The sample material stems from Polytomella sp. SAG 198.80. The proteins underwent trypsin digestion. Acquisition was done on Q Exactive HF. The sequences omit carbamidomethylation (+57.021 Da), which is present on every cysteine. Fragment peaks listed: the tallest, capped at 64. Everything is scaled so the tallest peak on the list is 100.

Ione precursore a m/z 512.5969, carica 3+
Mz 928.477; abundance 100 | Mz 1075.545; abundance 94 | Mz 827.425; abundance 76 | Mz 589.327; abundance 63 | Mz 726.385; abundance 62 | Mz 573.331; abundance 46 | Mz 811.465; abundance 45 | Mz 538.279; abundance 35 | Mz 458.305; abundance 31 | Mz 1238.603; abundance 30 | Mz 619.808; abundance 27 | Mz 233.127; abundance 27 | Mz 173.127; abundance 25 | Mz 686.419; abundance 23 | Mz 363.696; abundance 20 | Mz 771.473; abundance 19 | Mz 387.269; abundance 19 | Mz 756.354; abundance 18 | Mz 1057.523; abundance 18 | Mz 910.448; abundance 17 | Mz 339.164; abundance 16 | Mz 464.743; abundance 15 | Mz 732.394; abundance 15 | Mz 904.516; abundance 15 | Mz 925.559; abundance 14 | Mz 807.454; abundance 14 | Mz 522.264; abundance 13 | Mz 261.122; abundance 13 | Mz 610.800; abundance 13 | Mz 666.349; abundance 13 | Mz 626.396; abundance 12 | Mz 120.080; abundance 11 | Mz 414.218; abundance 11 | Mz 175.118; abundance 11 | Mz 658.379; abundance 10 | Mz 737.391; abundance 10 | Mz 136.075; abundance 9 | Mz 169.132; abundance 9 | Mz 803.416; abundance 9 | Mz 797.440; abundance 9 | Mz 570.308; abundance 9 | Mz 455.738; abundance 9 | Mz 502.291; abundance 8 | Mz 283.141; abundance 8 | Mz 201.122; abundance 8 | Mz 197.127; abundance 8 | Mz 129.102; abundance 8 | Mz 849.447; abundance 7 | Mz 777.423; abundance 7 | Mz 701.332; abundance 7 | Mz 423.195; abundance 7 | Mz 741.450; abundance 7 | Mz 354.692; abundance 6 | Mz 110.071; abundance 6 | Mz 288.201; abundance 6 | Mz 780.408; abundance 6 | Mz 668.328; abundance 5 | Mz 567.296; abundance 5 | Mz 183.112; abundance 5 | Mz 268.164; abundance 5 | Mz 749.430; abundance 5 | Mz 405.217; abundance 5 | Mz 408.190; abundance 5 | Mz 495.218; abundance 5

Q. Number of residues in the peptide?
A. It contains 13 residues.

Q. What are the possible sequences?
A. SLPYFTTHSDLVR
Conf.: secure, 99%
Close rivals: nothing close

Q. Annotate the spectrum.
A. {"y1": 175.118, "y3": 387.269, "y4": 502.291, "y5": 589.327, "y6": 726.385, "y6^2+": 363.696, "y7": 827.425, "y7^2+": 414.218, "y8": 928.477, "y8^2+": 464.743, "y9": 1075.545, "y9^2+": 538.279, "y10": 1238.603, "y10^2+": 619.808, "y11^2+": 668.328, "b2": 201.122, "y6-H2O^2+": 354.692, "y7-H2O^2+": 405.217, "y8-H2O^2+": 455.738, "y10-H2O^2+": 610.800, "b2-H2O": 183.112, "a2": 173.127, "int. PY-CO": 233.127, "int. PY": 261.122, "int. PYF": 408.190, "H immonium": 110.071, "F immonium": 120.080, "Y immonium": 136.075}

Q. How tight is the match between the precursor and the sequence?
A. The calculated m/z is 512.5999, so the error is -5.9 ppm.

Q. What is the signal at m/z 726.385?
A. The peak at m/z 726.385 is assigned to y6, which represents the last 6 residues (HSDLVR), charge 1+.